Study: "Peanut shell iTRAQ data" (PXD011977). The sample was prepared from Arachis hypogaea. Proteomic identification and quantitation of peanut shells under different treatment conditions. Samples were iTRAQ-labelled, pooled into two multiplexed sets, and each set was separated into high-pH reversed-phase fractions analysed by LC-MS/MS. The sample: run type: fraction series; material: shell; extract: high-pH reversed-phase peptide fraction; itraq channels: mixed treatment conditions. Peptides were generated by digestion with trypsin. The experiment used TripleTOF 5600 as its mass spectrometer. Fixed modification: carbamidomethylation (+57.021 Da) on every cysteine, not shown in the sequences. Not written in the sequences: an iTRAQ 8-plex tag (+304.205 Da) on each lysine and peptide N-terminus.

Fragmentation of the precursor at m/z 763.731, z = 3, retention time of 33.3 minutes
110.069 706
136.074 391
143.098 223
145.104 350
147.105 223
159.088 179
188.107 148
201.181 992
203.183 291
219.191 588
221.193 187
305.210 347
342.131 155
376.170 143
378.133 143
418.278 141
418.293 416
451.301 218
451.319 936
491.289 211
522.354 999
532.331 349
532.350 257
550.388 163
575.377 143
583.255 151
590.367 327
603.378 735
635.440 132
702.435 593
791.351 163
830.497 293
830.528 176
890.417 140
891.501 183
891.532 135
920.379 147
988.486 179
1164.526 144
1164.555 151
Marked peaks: y1 +K (451.319), y2 +A (522.354), y3 +I (635.440), b1 +L (418.293), b2 +N (532.331), b3 +A (603.378), b4 +V (702.435), b5 +Q (830.497), y6-NH3 (891.501), a3 (575.377), tag ion (305.210)
Candidate sequences:
1. LNAVQSSFDDADSIAK (99%)
Mods: only the fixed ones
Elemental formula: C85[13C]14H161N25[15N]2O34
Monoisotopic mass: 2288.2110 Da
Share of listed intensity explained: 41%
Backbone bonds with an ion: 8 of 15
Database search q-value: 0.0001
Protein: NAD(P)-binding domain-containing protein (Ahy_B03g068348, A0A445A9P7)
Position in protein: 161-176
Organism: Arachis hypogaea